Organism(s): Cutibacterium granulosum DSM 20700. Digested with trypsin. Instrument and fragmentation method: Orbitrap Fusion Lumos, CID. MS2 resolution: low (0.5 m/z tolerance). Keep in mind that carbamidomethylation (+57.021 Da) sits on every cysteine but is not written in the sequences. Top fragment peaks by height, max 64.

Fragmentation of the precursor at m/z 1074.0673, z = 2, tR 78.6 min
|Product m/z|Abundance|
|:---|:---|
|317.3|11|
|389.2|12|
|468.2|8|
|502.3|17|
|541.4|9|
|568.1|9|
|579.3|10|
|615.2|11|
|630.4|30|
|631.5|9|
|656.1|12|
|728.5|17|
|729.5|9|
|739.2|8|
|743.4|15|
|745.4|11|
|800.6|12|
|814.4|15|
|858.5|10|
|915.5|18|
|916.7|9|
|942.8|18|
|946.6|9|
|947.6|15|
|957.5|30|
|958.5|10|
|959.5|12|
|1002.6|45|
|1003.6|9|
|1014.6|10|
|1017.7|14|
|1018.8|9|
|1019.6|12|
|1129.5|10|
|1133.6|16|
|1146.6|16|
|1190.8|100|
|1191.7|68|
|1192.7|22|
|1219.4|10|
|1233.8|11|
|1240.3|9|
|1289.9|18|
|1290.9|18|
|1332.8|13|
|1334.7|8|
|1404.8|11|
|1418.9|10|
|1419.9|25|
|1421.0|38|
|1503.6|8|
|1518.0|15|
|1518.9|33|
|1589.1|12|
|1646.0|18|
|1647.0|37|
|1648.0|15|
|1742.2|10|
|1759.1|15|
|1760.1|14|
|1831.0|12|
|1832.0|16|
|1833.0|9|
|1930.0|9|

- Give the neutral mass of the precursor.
  Multiplying (m/z − 1.00728) by 2 gives a neutral mass of 2146.120 Da.

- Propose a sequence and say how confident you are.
  M(ox)AGIIGADLVGMSTALEAIAAR
Chance of being right: 99%

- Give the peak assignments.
  y3 317.3 | b4 389.2 | b5 502.3 | b6-H2O 541.4 | y6 or b7 630.4 | y7 743.4 | b8 745.4 | y8 814.4 | b9 858.5 | y9 915.5 | b10 957.5 | b10 M+1 958.5 | y10 1002.6 | y10 M+1 1003.6 | b11 1014.6 | y11 1133.6 | y12 1190.8 | y12 M+1 1191.7 | y13 1289.9 | y13 M+1 1290.9 | b15 1404.8 | y15 or b16 1518.0 | y17 1646.0 | b17 1647.0 | b17 M+1 1648.0 | y18 1759.1 | y18 M+1 1760.1 | b19 1831.0 | b19 M+1 1832.0

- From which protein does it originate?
  Purine nucleoside phosphorylase (H641_06845, U1FAH1), residues 197 to 218; number of other genes with the same peptide: 1.